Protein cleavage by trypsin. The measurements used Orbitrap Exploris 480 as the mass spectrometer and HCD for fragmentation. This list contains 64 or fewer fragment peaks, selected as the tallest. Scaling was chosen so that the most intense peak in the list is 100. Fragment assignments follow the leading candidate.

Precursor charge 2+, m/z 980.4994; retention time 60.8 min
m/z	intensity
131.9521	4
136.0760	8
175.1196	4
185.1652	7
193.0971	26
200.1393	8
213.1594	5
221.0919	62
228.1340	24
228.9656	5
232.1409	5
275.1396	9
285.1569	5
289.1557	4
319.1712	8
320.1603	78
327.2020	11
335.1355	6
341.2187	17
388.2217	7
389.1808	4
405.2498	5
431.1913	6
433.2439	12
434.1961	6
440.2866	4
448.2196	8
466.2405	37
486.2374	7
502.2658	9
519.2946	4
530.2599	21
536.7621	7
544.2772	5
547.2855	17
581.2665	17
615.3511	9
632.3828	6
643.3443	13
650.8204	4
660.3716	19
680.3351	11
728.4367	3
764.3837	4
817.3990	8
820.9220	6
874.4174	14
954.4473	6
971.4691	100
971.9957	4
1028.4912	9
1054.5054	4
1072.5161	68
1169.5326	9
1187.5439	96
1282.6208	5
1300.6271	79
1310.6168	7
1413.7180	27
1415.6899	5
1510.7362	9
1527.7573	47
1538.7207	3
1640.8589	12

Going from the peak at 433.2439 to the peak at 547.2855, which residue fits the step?
Gap of 114.0416 observed, consistent with residue mass 114.0429 for asparagine (N).

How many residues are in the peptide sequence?
18 residues.

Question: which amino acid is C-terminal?
Arginine, written R.

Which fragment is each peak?
175.12 y1+ +R; 232.14 y2+ +G; 319.17 y3+ +S; 466.24 y4+ +F; 581.27 y5+ +D; 680.34 y6+ +V; 817.40 y7+ +H; 874.42 y8+ +G; 971.47 y9+ +P; 486.24 y9++; 1072.52 y10+ +T; 536.76 y10++; 1187.54 y11+ +D; 1300.63 y12+ +I; 650.82 y12++; 1413.72 y13+ +L; 1527.76 y14+ +N; 764.38 y14++; 820.92 y15++ +I; 221.09 b2+ +GY; 320.16 b3+ +V; 433.24 b4+ +I; 547.29 b5+ +N; 660.37 b6+ +L; 954.45 y9-NH3+; 1054.51 y10-H2O+; 1169.53 y11-H2O+; 1282.62 y12-H2O+; 1510.74 y14-NH3+; 530.26 b5-NH3+; 643.34 b6-NH3+; 193.10 a2+; 405.25 a4+; 519.29 a5+; 185.17 internal VI-CO; 200.14 internal IN-CO; 213.16 internal VI; 228.13 internal IN; 327.20 internal VIN; 341.22 internal INL; 440.29 internal VINL; 136.08 immonium Y

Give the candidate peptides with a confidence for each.
GYVINLIDTPGHVDFSGR (prob. 0.99)

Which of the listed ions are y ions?
y1, y2, y3, y4, y5, y6, y7, y8, y9, y10, y11, y12, y13, y14 and y15.

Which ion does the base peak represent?
The ion observed at m/z 971.4691 is y9+. It represents the last 9 residues (PGHVDFSGR), charge 1+.

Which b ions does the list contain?
b2, b3, b4, b5 and b6.

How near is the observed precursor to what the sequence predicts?
The calculated m/z equals 980.4998; accordingly, the error equals -0.4 ppm.